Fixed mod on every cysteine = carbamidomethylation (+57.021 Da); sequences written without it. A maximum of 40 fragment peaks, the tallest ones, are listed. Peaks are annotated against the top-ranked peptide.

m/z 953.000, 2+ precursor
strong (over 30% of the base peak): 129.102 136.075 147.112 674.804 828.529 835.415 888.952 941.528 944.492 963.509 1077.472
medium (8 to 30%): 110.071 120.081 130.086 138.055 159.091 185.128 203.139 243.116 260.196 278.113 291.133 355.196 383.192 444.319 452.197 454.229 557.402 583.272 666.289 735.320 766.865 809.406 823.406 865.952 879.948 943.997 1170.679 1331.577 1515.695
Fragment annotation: y1 (147.112), y2 (260.196), y4 (444.319), y5 (557.402), y7 (828.529), y10 (1170.679), b2 (278.113), b5 (735.320), b8 (1077.472), b10^2 (674.804), b12^2 (766.865), b13^2 (823.406), b14^2 (879.948), y1-H2O (129.102), y1-NH3 (130.086), b10-NH3 (1331.577), b10-NH3^2 (666.289), b12-NH3 (1515.695), precursor-H2O^2 (943.997), precursor-NH3^2 (944.492), int IA (185.128), imm Y (136.075), imm W (159.091)
Match: YNWRDNLDRDIALLK
Chance of being right: 99%
Alternative assignments: none found
PTMs: none; Chemical formula: C85H133N25O25; Theoretical neutral mass: 1903.9904 Da; Intensity explained: 59%; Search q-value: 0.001; From protein: Prothrombin (F2, F7BFJ1); Taxon: Equus caballus; Measured neutral mass: 1903.985 Da; Order not shown by the fragments: Y1-N2, W3-D5, N6-D8, R9-D10

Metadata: Species sampled: Equus caballus. Conditions of this sample: material: synovial fluid; extract: ProteoMiner depleted. The digest was prepared with trypsin. Mass spectrometer used: Q Exactive.